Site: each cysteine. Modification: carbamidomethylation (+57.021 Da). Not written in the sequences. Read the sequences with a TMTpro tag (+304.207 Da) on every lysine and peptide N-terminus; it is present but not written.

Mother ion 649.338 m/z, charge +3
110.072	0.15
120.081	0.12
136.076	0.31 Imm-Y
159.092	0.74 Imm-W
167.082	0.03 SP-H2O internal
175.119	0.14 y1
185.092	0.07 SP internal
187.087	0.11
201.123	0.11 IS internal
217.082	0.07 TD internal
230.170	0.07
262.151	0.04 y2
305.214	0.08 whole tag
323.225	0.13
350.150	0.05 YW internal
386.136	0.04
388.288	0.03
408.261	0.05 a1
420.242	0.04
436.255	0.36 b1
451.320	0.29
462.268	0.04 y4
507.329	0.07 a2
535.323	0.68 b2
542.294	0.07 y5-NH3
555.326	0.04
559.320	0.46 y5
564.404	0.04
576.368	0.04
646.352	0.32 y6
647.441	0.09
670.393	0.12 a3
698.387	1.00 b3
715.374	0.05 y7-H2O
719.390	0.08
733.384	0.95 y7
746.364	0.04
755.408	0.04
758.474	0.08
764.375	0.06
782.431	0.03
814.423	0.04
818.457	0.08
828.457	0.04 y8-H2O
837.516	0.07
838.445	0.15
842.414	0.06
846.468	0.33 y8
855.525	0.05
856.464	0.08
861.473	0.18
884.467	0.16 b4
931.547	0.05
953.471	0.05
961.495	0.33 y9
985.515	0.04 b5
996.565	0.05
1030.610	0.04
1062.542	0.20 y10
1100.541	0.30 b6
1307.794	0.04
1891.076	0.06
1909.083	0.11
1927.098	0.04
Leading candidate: MVYWTDISSPSISR - 99%
Mods: only the fixed ones
Intensity explained: 73%
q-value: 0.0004
Species: Python bivittatus
Observed mass: 1944.992 Da
Residues whose order the peaks leave open: S11-I12

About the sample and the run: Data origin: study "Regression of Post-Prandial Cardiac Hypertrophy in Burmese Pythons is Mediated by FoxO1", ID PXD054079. The sample material stems from Python bivittatus. Experimental condition: material: heart ventricle tissue; mixed: pooled feeding timepoints (TMT multiplex). Cleavage enzyme: trypsin. The data come from Q Exactive HF-X. Charge deconvolution was applied to those fragments whose charge was readable.